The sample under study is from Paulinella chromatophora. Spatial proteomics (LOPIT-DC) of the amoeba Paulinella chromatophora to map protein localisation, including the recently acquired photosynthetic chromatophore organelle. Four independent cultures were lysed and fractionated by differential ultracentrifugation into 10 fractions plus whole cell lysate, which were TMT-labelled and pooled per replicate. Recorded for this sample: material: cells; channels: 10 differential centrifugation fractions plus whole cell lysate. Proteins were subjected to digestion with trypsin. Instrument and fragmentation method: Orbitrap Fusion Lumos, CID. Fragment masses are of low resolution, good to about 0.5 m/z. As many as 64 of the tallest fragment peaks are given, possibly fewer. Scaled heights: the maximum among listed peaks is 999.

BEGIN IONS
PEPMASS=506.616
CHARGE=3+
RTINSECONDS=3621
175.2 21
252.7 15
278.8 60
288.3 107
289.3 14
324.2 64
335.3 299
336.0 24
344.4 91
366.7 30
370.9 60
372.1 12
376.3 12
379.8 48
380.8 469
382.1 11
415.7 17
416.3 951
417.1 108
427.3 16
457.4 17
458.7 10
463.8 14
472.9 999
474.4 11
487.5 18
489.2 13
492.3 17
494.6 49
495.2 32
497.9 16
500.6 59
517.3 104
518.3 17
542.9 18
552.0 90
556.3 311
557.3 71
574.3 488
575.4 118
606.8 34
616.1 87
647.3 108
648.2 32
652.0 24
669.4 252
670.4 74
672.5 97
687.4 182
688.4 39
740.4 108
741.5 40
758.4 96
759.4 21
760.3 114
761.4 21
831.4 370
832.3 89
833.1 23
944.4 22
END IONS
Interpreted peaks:
175.2	y1
288.3	y2
517.3	y4
574.3	y5
687.4	y6
344.4	y6++
758.4	y7
379.8	y7++
647.3	b3
760.3	b4
380.8	b4++
831.4	b5
944.4	b6
472.9	b6++
552.0	b8++
616.1	b9++
672.5	b10++
278.8	y5-H2O++
669.4	y6-H2O
335.3	y6-H2O++
740.4	y7-H2O
606.8	b9-H2O++
416.3	y3 or b5++
500.6	precursor-H2O+++
518.3	y4 isotope
575.4	y5 isotope
648.2	b3 isotope
688.4	y6 isotope
741.5	y7-H2O isotope
759.4	y7 isotope
761.4	b4 isotope
832.3	b5 isotope
Candidate peptides:
1. [TMT6plex]-EQC[Carbamidomethyl]LALGTQLR (99%)
PTMs: a TMT 6/10/11-plex tag on the N-terminus and carbamidomethylation on C3
Molecular formula: C61[13C]4H113N18[15N]O20S
Calculated mass: 1516.8235 Da
Explained intensity: 84%
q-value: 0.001